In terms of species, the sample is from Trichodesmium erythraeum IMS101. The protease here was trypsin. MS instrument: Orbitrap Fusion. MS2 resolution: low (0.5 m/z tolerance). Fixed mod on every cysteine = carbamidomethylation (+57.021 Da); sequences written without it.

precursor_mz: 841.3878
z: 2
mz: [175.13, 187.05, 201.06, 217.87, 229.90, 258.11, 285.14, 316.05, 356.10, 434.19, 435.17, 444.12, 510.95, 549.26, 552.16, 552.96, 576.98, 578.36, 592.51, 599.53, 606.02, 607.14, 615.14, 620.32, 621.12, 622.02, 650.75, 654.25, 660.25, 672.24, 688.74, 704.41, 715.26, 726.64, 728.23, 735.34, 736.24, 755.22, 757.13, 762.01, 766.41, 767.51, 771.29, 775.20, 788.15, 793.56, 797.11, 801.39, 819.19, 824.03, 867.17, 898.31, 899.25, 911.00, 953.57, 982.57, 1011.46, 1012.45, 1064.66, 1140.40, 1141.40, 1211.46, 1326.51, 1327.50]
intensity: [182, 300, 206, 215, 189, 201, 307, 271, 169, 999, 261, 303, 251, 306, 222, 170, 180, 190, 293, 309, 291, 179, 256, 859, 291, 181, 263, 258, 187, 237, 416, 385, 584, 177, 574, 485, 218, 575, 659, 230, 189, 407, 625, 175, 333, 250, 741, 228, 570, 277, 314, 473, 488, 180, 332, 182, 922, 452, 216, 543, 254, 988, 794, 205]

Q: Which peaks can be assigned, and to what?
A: y4+ = 434.19, y11+ = 1211.46, y9+ = 1011.46, y6+ = 620.32, y12+ = 1326.51, y10+ = 1140.40, y7+ = 735.34, y8+ = 898.31, y9+ isotope = 1012.45, b3+ = 285.14, y5+ = 549.26, y6+ isotope = 621.12, y4+ isotope = 435.17, b7-NH3+ = 654.25, y10+ isotope = 1141.40, y7+ isotope = 736.24, y12+ isotope = 1327.50, y2-H2O+ = 258.11, b8-H2O+ = 766.41, y1+ = 175.13, b4+ = 356.10

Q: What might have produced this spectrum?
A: VNAADAEIYDADGTTR
Probability correct: 99%

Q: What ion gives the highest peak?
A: The peak at m/z 434.19 belongs to y4+, i.e. the last 4 residues (GTTR), charge 1+.

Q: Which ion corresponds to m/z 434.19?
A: That's y4+ at m/z 434.19, in other words the last 4 residues (GTTR), charge 1+.